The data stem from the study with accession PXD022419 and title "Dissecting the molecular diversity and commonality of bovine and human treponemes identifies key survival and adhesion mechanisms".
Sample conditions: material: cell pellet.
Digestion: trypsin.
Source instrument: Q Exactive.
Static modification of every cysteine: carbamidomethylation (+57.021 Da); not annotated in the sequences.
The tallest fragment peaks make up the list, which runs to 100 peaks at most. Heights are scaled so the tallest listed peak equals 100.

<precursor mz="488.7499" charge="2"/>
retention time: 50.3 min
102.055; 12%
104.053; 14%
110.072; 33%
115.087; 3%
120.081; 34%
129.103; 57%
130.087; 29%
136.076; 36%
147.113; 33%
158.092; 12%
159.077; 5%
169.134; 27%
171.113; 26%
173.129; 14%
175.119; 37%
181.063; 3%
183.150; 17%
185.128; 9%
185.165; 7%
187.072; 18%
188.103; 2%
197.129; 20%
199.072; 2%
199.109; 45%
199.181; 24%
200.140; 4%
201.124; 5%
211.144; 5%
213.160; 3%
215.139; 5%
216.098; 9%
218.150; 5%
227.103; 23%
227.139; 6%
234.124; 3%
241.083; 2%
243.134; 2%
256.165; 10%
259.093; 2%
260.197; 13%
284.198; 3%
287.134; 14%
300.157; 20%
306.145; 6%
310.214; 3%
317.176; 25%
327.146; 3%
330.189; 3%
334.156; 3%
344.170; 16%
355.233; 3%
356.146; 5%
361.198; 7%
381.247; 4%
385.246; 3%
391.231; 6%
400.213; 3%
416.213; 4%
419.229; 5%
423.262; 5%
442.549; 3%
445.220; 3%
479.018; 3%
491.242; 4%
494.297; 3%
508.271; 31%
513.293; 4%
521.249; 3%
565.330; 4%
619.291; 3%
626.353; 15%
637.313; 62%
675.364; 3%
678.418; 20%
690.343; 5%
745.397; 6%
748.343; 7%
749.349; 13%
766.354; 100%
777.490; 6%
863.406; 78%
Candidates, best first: {"IPEEFWR": "75%", "LPEEFWR": "25%"}
Measured neutral mass: 975.485 Da
Ion assignments for the first candidate:
imm E: 102.055
imm F: 120.081
y1-NH3+: 158.092
y1+: 175.119
a2+: 183.150
b2+: 211.144
y2-NH3+: 344.170
PEE internal: 356.146
y2+: 361.198
y3-NH3+: 491.242
y3+: 508.271
y4+: 637.313
y5-H2O+: 748.343
y5+: 766.354
y6+: 863.406
Looks chimeric with: TPVLAAYLK, 2+, precursor 488.30. Ions: y1+ 147.113, b2+ 199.109, y2+ 260.197, y3+ 423.262, y4+ 494.297, y6+ 678.418, y7+ 777.490